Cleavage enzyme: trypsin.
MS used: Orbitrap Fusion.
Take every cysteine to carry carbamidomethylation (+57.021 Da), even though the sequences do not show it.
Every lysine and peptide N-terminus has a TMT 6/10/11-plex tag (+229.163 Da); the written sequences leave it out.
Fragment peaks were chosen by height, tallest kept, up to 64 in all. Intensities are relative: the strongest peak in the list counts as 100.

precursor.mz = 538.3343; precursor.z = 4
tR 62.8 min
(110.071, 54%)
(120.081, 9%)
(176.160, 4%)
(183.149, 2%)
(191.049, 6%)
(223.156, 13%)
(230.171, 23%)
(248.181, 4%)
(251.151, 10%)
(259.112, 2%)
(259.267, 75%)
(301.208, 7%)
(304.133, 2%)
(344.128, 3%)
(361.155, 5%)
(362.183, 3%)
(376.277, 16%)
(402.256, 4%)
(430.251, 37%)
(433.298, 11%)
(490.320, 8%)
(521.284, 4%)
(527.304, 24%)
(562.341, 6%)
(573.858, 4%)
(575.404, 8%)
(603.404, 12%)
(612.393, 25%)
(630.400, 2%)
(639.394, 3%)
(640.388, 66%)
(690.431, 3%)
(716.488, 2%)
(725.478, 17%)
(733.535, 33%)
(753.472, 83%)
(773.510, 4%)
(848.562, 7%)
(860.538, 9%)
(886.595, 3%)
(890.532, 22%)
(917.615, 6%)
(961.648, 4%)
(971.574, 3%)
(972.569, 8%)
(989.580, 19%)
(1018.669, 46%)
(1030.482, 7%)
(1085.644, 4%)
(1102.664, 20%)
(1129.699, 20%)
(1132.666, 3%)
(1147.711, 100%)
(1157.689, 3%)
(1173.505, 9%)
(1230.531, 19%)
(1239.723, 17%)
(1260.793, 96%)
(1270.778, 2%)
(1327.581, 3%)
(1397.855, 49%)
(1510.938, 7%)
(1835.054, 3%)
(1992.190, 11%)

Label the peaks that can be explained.
376.277 -> y1 +K; 733.535 -> y2 +K; 848.562 -> y3 +D; 961.648 -> y4 +L; 1018.669 -> y5 +G; 1147.711 -> y6 +E; 1260.793 -> y7 +I; 1397.855 -> y8 +H; 1510.938 -> y9 +L; 301.208 -> b1 +A; 430.251 -> b2 +E; 527.304 -> b3 +P; 640.388 -> b4 +I; 753.472 -> b5 +L; 890.532 -> b6 +H; 1132.666 -> b8 +IE; 1129.699 -> y6-H2O; 690.431 -> y8-H2O++; 402.256 -> a2; 612.393 -> a4; 725.478 -> a5; 223.156 -> int LH-CO; 251.151 -> int LH; 110.071 -> immonium H; 230.171 -> cleaved tag

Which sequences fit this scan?
AEPILHIEGLDKK
Probability correct: 0.99

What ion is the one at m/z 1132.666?
m/z 1132.666 is labelled b8, which refers to the first 8 residues (AEPILHIE), charge 1+.

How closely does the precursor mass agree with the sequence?
Calculated m/z: 538.3343; error: +0.1 ppm.